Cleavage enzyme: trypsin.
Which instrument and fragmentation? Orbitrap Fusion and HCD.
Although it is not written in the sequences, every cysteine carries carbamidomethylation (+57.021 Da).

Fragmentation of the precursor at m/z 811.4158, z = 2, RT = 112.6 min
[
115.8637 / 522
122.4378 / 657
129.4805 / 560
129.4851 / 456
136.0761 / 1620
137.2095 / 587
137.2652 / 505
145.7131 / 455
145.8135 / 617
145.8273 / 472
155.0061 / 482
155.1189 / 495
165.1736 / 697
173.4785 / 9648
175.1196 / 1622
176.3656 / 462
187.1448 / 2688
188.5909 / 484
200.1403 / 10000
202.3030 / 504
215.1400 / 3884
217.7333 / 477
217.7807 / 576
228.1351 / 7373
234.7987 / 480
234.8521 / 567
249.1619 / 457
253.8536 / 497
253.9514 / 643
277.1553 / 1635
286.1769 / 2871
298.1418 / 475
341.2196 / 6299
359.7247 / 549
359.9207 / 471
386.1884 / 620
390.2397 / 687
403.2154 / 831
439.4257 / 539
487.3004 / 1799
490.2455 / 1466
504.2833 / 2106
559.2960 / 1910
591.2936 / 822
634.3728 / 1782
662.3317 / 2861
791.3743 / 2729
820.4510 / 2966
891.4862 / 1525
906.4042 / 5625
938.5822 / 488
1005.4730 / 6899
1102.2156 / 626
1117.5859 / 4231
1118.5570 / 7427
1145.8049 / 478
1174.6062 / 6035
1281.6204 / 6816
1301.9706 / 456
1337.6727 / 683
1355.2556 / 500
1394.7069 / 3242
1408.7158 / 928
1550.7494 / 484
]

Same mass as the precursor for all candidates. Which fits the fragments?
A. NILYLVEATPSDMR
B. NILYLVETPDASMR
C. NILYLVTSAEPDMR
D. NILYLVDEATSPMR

D - NILYLVDEATSPMR. Tally of matched b and y ions: 9 for A, 9 for B, 9 for C and 14 for D.

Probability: 0.99
Assignments: 175.1196 [y1], 403.2154 [y3], 490.2455 [y4], 591.2936 [y5], 662.3317 [y6], 791.3743 [y7], 906.4042 [y8], 1005.4730 [y9], 1118.5570 [y10], 1281.6204 [y11], 1394.7069 [y12], 228.1351 [b2], 341.2196 [b3], 504.2833 [b4], 386.1884 [y3-NH3], 200.1403 [a2], 249.1619 [LY-CO internal], 277.1553 [LY internal], 390.2397 [ILY internal], 136.0761 [Y immonium]